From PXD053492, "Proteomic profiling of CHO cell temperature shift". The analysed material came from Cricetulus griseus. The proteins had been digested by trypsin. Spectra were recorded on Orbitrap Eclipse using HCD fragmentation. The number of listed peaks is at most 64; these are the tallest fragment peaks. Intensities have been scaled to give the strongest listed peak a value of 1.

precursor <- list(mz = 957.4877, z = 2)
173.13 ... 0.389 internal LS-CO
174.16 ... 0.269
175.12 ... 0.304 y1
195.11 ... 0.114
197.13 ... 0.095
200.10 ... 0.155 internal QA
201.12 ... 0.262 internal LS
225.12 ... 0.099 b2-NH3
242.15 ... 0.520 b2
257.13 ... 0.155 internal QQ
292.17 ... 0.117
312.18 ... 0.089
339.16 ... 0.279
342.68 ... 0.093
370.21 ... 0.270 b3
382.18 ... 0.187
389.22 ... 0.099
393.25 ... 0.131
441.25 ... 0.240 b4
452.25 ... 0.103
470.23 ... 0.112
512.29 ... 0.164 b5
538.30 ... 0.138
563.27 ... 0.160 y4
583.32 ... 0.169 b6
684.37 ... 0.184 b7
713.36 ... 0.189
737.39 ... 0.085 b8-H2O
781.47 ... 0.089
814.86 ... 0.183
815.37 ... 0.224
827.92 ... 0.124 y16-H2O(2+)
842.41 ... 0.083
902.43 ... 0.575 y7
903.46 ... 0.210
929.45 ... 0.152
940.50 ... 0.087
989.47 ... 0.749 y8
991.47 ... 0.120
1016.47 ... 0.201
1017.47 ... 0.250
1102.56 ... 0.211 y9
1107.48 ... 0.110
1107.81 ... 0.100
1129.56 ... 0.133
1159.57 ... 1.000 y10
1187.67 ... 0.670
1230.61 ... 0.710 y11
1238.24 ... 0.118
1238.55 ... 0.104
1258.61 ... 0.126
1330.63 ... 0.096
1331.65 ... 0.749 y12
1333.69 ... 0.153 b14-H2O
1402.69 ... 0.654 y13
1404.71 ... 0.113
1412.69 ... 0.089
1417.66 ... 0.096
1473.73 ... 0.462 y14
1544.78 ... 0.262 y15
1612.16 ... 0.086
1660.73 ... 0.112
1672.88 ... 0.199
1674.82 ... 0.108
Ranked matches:
* IQQAAATAGLSPIELC[+57.0215]DR	confident
PTMs: carbamidomethylation on C16 | Share of listed intensity explained: 60% | Measured neutral mass: 1912.961 Da | Order not fixed by the main ion series: I1-Q2, P12-E14, L15-D17